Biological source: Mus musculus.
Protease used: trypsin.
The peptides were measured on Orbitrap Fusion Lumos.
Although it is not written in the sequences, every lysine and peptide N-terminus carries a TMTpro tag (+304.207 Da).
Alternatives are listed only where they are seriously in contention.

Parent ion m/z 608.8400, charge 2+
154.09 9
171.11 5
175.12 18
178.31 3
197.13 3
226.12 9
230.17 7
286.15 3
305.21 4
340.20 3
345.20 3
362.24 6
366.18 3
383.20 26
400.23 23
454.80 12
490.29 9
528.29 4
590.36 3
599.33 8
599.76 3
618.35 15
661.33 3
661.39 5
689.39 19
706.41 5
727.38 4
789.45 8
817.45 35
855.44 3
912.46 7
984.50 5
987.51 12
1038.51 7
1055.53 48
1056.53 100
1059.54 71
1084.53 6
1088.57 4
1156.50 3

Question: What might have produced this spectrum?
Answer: GQQAQPQR, probability 99%

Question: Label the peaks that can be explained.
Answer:
ion	m/z
y1	175.12
y2-NH3	286.15
intact tag	305.21
b1	362.24
y3-NH3	383.20
y3	400.23
b2	490.29
y4	528.29
a3	590.36
y5	599.33
b3	618.35
a4	661.39
b4	689.39
y6	727.38
a5	789.45
b5	817.45
y7	855.44

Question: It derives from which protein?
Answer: Pleckstrin homology domain-containing family A member 7 (Plekha7, Q3UIL6), residues 382 to 389.

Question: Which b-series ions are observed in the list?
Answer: b1, b2, b3, b4 and b5.

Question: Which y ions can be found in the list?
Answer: y1, y3, y4, y5, y6 and y7.